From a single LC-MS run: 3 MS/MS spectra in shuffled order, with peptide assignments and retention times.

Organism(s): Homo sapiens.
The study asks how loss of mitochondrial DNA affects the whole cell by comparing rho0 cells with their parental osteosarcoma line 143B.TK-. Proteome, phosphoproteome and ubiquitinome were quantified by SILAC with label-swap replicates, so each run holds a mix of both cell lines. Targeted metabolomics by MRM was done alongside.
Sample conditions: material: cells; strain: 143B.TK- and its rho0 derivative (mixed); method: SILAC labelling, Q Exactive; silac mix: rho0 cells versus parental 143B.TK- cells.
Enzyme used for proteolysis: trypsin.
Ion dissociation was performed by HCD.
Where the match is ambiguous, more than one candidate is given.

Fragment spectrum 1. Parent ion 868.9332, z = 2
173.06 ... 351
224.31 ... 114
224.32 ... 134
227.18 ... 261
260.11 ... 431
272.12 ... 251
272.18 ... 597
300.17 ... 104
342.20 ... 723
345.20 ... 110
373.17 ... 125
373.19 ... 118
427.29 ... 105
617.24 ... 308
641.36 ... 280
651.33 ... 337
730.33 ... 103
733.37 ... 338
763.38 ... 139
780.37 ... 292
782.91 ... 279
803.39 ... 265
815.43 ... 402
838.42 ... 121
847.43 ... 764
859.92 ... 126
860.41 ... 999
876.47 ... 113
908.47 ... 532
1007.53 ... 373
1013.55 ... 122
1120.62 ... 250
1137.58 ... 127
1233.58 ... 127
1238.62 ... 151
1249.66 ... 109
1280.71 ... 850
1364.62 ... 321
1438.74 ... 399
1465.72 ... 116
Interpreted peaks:
y2 +PR: 272.18
y5 +FMT: 651.33
y6 +E: 780.37
y7 +K: 908.47
y8 +V: 1007.53
y9 +I: 1120.62
y10 +E: 1249.66
y12 +TD: 1465.72
y12++: 733.37
y13++ +V: 782.91
b1 +(carb)-E: 173.06
b2 +V: 272.12
b3 +T: 373.17
b5 +DE: 617.24
b6 +I: 730.33
b11: 1364.62
prec-H2O++: 859.92
prec-NH3++: 860.41
int. EIV: 342.20
Possible sequences:
  (carb)-EVTDEIVKEFMTPR 0.99
tR = 182.7 min

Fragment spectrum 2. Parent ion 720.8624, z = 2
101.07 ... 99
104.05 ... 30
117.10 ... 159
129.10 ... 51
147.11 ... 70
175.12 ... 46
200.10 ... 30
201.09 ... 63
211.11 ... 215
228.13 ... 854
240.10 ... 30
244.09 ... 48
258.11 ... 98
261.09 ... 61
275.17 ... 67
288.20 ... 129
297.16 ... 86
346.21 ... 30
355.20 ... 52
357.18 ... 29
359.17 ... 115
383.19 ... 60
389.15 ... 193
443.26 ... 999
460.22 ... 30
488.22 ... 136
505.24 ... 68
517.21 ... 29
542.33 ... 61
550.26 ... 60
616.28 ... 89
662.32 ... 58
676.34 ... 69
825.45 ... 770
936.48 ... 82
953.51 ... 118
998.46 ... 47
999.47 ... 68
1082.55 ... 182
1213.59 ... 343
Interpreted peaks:
y1 +K: 147.11
y2 +Q: 275.17
y3 +A: 346.21
y4 +P: 443.26
y5 +V: 542.33
y8 +PDA: 825.45
y9 +Q: 953.51
y10 +E: 1082.55
y11 +M: 1213.59
b2 +VQ: 228.13
b3 +M: 359.17
b4 +E: 488.22
b5 +Q: 616.28
b9: 998.46
y1-H2O: 129.10
y9-NH3: 936.48
y12-H2O++: 662.32
b2-NH3: 211.11
a4: 460.22
int. AQ: 200.10
int. EQ-H2O: 240.10
int. EQ: 258.11
int. ME: 261.09
int. PAQ: 297.16
int. PDAV: 383.19
int. QME: 389.15
int. QMEQ: 517.21
Q immonium: 101.07
M immonium: 104.05
Possible sequences:
  VQMEQPDAVPAQK 0.99
tR = 51.7 min

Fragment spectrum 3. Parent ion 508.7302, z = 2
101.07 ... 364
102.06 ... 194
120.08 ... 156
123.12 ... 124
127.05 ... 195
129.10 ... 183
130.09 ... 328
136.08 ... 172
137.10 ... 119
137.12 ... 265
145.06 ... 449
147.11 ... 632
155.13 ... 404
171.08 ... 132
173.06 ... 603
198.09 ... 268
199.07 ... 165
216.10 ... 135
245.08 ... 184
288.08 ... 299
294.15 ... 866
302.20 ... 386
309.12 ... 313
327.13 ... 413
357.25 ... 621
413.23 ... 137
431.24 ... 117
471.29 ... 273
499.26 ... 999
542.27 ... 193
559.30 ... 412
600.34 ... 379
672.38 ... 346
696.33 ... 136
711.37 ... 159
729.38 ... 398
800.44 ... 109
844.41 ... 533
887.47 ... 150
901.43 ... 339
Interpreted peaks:
y1 +K: 147.11
y3 +PL: 357.25
y4 +N: 471.29
y5 +E: 600.34
y6 +E: 729.38
y7 +D: 844.41
y8 +G: 901.43
b2 +N(deam)G: 173.06
b3 +D: 288.08
y1-H2O: 129.10
y1-NH3: 130.09
y6-H2O: 711.37
a2: 145.06
E immonium: 102.06
Possible sequences:
  N(deam)GDEENPLK 0.99
tR = 37.4 min